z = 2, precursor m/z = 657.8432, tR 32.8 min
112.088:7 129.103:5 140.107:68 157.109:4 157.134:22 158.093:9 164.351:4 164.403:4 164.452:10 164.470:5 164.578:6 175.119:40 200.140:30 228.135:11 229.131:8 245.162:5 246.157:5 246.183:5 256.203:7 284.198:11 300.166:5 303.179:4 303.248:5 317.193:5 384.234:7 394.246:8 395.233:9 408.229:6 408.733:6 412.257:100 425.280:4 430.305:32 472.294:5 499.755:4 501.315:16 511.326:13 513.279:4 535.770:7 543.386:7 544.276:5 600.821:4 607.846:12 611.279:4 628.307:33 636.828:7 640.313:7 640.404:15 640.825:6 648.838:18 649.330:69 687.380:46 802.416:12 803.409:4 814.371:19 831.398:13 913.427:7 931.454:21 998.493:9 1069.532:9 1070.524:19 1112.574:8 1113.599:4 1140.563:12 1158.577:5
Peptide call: NLREDGEK[+56.0262]AAR [90%]
Annotation:
175.119  y1
246.157  y2
317.193  y3
501.315  y4
687.380  y6
931.454  y8
544.276  y9++
600.821  y10++
228.135  b2
384.234  b3
513.279  b4
628.307  b5
814.371  b7
998.493  b8
499.755  b8++
1069.532  b9
1140.563  b10
157.109  y1-H2O
158.093  y1-NH3
229.131  y2-NH3
300.166  y3-NH3
1070.524  y9-NH3
535.770  y9-NH3++
611.279  b5-NH3
200.140  a2
1112.574  a10
648.838  p-H2O++
649.330  p-NH3++
112.088  Imm-R-NH3

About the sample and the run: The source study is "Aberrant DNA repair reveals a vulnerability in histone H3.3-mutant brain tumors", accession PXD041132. In terms of species, the sample is from Homo sapiens. Sample details: strain: U2OS; material: cells (histone gel bands from total extract). Protease for the digest: trypsin. MS/MS on Q Exactive HF, fragmentation by HCD.